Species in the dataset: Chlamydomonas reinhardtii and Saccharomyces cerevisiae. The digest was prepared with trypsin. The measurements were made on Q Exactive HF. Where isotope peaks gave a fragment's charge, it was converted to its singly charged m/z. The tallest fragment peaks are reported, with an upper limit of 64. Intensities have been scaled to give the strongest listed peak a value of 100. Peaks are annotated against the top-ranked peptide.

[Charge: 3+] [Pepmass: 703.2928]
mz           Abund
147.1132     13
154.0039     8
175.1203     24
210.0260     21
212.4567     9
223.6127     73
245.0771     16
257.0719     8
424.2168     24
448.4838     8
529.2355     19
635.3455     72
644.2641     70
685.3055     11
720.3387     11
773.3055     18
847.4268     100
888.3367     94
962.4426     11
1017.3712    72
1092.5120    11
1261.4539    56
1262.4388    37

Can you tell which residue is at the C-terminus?
Lysine, i.e. K.

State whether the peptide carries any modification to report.
The answer is no.

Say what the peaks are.
y1 147.1132
internal DE 245.0771
y8 2+ 424.2168
b5 529.2355
y6 635.3455
b6 644.2641
b7 773.3055
y8 847.4268
b8 888.3367
y9 962.4426
b9 1017.3712
b11 1261.4539

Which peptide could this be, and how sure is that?
#1 ARDDADEDEEDPDTRSSGK (99%)

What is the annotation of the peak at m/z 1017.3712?
m/z 1017.3712: b9, the first 9 residues (ARDDADEDE), charge 1+.

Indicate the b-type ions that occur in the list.
b5, b6, b7, b8, b9 and b11.